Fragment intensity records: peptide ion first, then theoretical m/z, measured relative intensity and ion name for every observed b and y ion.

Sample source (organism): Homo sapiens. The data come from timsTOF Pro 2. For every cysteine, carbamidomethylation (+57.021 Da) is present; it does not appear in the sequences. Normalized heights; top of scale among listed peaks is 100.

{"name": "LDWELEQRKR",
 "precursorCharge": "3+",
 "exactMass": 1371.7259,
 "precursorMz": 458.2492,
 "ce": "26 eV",
 "Mz": [294.190,303.214,415.198,415.254,459.315,479.775,572.815,630.328,716.416,829.500],
 "height": [41,21,34,53,6,37,100,61,26,6],
 "label": ["y4^2","y2","b3","y6^2","y3","y7^2","y8^2","y9^2","y5","y6"]}

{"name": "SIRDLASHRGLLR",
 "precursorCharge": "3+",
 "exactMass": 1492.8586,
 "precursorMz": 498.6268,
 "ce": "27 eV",
 "Mz": [376.238,401.287,458.309,472.251,511.815,569.328,585.336,603.839,656.373,660.381,743.405],
 "height": [100,28,71,69,81,34,59,51,14,51,61],
 "label": ["y6^2","y3","y4","b4","y9^2","y10^2","b5","b11^2","b6","b12^2","b7"]}

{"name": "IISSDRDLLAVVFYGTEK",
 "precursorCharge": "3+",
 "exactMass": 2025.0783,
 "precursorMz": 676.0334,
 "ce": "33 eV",
 "Mz": [377.203,434.225,542.803,597.288,715.406,744.356,787.394,843.425,856.946,900.462,900.479,942.493,1013.530,1013.563,1084.600,1183.668],
 "height": [60,100,85,85,35,40,28,48,23,26,48,37,13,47,58,13],
 "label": ["y3","y4","b10^2","y5","b13^2","y6","b7","y7","y15^2","y16^2","b8","y8","y9","b9","b10","b11"]}

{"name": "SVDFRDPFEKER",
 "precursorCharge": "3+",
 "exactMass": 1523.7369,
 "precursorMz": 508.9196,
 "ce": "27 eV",
 "Mz": [304.162,403.214,432.257,538.778,561.299,612.312,669.826,708.367,720.331,805.420,920.447],
 "height": [32,41,26,22,28,100,40,14,39,21,16],
 "label": ["y2","y6^2","y3","y8^2","y4","y9^2","y10^2","y5","b6","y6","y7"]}

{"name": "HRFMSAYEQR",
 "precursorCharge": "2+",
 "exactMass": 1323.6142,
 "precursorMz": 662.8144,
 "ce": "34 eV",
 "Mz": [303.178,441.236,595.283,659.308,666.321,730.345,753.353,884.393,893.409,1022.451,1031.462,1150.510],
 "height": [100,10,41,25,30,19,23,44,23,45,29,36],
 "label": ["y2","b3","y4","b5","y5","b6","y6","y7","b7","b8","y8","b9"]}

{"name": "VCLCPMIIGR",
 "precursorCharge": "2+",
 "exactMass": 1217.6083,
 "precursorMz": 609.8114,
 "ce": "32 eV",
 "Mz": [260.106,345.224,373.190,458.309,589.349,686.402,846.432,959.516],
 "height": [42,11,69,12,12,100,66,72],
 "label": ["b2","y3","b3","y4","y5","y6","y7","y8"]}

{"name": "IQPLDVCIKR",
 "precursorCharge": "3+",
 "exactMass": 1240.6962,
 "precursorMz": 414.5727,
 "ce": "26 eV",
 "Mz": [242.150,303.214,395.716,416.298,500.784,576.329,675.397,790.424,903.508],
 "height": [37,69,52,34,68,66,100,98,71],
 "label": ["b2","y2","y6^2","y3","y8^2","y4","y5","y6","y7"]}

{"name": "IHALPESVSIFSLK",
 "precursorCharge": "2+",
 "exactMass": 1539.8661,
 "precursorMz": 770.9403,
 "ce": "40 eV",
 "Mz": [251.150,260.197,322.187,347.229,435.271,494.297,607.381,694.413,880.514,1106.609,1219.693,1290.730],
 "height": [75,17,100,23,39,7,6,14,16,31,24,18],
 "label": ["b2","y2","b3","y3","b4","y4","y5","y6","y8","y10","y11","y12"]}

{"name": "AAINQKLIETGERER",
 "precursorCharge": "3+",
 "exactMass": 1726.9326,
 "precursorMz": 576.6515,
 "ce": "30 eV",
 "Mz": [370.208,374.191,438.712,460.263,495.254,498.267,551.796,589.305,615.844,679.873,736.894,739.446,747.374,793.436,828.955,852.530,876.417,1102.585],
 "height": [12,100,64,14,76,24,52,30,52,86,98,29,36,57,84,49,30,25],
 "label": ["b4","y6^2","y7^2","y3","y8^2","b5","y9^2","y4","y10^2","y11^2","y12^2","b7","y6","y13^2","y14^2","b8","y7","y9"]}

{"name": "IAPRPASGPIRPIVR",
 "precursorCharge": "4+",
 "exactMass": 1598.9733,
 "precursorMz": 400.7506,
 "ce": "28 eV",
 "Mz": [274.187,454.295,484.324,497.811,581.856,713.438],
 "height": [14,72,53,57,100,62],
 "label": ["y2","y8^2","y4","y9^2","y11^2","b14^2"]}

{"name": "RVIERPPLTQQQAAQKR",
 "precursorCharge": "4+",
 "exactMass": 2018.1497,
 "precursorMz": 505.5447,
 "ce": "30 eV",
 "Mz": [303.214,376.232,431.272,479.265,481.301,498.303,502.310,531.825,573.347,586.331,595.854,659.883,683.383,701.405,723.912,829.464,1062.642],
 "height": [27,35,37,17,49,52,55,100,50,21,70,41,32,31,47,29,8],
 "label": ["y2","b6^2","y3","y8^2","b8^2","b4","y4","b9^2","y5","y10^2","b10^2","b11^2","y12^2","y6","b12^2","y7","b9"]}

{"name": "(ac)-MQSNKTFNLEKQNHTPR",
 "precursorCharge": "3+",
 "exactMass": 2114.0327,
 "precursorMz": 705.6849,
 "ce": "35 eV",
 "Mz": [302.117,316.147,373.219,376.694,389.149,440.741,503.192,505.262,510.278,553.769,561.804,618.826,624.321,631.287,682.337,692.360,732.334,742.884,752.380,806.931,863.953,879.403,880.475,907.469,971.498,993.446,1009.517,1106.530,1122.601,1235.573,1236.644,1363.667,1383.713],
 "height": [62,43,66,32,15,59,17,36,41,39,27,8,73,21,65,34,56,43,100,21,54,8,68,79,10,41,19,8,32,10,8,12,16],
 "label": ["b2","b5^2","y3","y6^2","b3","y7^2","b4","y8^2","y4","b9^2","y9^2","y10^2","y5","b5","b11^2","y11^2","b6","y12^2","y6","y13^2","y14^2","b7","y7","y15^2","y16^2","b8","y8","b9","y9","b10","y10","b11","y11"]}

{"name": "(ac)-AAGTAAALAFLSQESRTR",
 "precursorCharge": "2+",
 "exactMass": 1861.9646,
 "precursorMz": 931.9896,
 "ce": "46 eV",
 "Mz": [343.161,414.198,485.235,519.300,556.273,740.394,776.401,1449.781],
 "height": [100,24,76,52,96,86,98,22],
 "label": ["b4","b5","b6","y4","b7","b9","y6","y13"]}